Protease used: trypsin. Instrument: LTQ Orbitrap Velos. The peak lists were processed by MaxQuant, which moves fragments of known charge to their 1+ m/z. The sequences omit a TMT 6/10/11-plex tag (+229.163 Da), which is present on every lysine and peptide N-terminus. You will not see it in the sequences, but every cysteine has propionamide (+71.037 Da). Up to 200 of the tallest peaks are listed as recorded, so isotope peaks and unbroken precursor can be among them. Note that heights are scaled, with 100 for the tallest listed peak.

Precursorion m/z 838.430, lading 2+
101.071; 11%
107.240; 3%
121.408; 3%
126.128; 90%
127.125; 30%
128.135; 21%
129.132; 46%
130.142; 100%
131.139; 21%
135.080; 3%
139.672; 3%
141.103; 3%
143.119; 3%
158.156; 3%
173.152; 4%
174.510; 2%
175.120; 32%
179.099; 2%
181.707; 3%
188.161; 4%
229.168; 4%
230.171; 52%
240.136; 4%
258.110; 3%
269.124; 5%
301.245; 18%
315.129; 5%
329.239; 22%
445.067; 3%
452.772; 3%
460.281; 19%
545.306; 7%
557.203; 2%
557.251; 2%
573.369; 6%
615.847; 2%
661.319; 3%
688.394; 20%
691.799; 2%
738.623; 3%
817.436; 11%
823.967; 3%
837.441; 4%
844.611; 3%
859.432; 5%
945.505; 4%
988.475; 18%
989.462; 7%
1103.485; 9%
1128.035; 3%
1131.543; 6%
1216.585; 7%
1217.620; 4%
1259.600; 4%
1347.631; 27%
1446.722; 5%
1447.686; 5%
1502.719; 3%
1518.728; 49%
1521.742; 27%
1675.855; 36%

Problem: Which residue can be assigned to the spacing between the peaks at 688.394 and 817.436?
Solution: Peak-to-peak difference 129.042; matches glutamate (E), residue mass 129.043.

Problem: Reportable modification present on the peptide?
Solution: No modification to report.

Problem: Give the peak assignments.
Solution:
y1 +R	175.120
y4 +QLE	545.306
y7 +QGE	859.432
y8 +E	988.475
y10 +LD	1216.585
y11 +M	1347.631
b1 +V	329.239
b2 +M	460.281
b3 +L	573.369
b4 +D	688.394
b5 +E	817.436
b6 +Q	945.505
a1	301.245
p	1675.855
int. EQ	258.110
int. EQG	315.129
imm(Q)	101.071
whole tag	230.171
reporter ion	126.128
reporter ion	127.125
reporter ion	128.135
reporter ion	129.132
reporter ion	130.142
reporter ion	131.139

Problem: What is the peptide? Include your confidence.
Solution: VMLDEQGEQLER [99%]

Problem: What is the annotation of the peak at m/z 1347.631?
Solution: The signal at m/z 1347.631 corresponds to y11, namely the last 11 residues (MLDEQGEQLER), charge 1+.

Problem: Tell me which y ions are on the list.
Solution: y1, y4, y7, y8, y10 and y11.

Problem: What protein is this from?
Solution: Synaptosomal-associated protein 25 (Snap25, P60879), residues 48 to 59.

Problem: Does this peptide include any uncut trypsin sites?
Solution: None present.